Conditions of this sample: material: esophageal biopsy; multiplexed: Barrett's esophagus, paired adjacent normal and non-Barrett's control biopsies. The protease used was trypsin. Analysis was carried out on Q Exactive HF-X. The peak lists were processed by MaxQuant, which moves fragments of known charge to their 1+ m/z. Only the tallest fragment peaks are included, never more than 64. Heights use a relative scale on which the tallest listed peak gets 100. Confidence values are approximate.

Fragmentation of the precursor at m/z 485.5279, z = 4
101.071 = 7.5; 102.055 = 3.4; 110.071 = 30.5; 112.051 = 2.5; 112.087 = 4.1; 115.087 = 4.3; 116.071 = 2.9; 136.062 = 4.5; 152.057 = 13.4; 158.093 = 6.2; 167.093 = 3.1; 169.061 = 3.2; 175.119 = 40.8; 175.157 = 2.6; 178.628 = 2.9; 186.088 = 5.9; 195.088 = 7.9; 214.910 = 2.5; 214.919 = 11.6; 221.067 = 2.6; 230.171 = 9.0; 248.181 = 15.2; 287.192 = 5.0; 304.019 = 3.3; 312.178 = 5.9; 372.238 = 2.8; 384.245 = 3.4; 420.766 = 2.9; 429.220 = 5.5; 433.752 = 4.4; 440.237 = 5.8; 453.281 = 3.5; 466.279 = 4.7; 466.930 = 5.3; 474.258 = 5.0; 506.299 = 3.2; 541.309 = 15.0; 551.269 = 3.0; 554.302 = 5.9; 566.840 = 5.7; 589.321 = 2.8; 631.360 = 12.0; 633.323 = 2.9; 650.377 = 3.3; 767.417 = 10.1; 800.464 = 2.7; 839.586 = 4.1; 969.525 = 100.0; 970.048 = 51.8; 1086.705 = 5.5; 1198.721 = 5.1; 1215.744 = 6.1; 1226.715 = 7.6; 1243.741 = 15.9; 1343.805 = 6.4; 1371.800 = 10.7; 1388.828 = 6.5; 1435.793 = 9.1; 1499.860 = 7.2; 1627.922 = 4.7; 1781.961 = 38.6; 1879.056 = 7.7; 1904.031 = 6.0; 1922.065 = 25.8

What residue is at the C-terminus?
Arginine (R).

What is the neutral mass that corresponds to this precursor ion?
Result 1938.082 Da; calc: (m/z − 1.00728) × 4.

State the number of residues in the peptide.
It contains 11 residues.

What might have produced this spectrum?
[TMT6plex]-K[TMT6plex]LREEEQQQHR
Chance of being right: 99%

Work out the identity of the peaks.
- imm(Q), 101.07
- imm(E), 102.06
- imm(H), 110.07
- imm(R-17), 112.09
- y1-17, 158.09
- y1, 175.12
- intact tag, 230.17
- y2, 312.18
- b5^3+, 372.24
- y3, 440.24
- y4-17, 551.27
- b3-17, 839.59
- p^2+, 970.05
- a6, 1215.74
- b6-17, 1226.72
- b6, 1243.74
- a7, 1343.81
- b7, 1371.80
- b8, 1499.86
- b9, 1627.92

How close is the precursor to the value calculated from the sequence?
Compared with the calculated m/z (485.5273), the error amounts to +1.2 ppm.

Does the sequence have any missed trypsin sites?
Missed sites: 2, after K1 and R3.

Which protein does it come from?
Inner nuclear membrane protein Man1 (LEMD3, Q9Y2U8), residues 45 to 55.